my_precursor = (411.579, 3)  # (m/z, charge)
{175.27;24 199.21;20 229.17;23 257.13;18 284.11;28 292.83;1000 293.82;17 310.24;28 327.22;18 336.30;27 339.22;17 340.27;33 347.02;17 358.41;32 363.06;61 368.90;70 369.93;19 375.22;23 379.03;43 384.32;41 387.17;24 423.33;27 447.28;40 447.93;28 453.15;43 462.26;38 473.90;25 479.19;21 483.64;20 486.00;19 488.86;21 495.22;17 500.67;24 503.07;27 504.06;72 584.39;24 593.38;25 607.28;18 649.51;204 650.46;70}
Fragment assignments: 175.27 y1 | 292.83 y5(2+) | 340.27 b3 | 379.03 y7(2+) | 447.28 y8(2+) | 504.06 y9(2+) | 584.39 y5 | 649.51 b6 | 650.46 b6 isotope
Matches:
  LIIHGDPGVRR (99%)
Calculated mass: 1231.7149 Da; Cleavages seen: 5 of 10; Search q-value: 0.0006; Protein: Uncharacterized protein (FQA18_15095, A0A558G7Y0); Residues: 4-14; Organism: Haloferax volcanii; Measured neutral mass: 1231.715 Da; Residues the ladder does not order: G5-D6, P7-R10

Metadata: Sample species: Haloferax volcanii. Experimental condition: material: cytoplasmic extract, nickel affinity eluate; extract: His6-tag co-affinity isolation, tryptic digest. Proteolysis was carried out with trypsin. The peptide ions were fragmented by CID; the mass spectrometer was LTQ Orbitrap Velos. Fragment masses are of low resolution, good to about 0.5 m/z.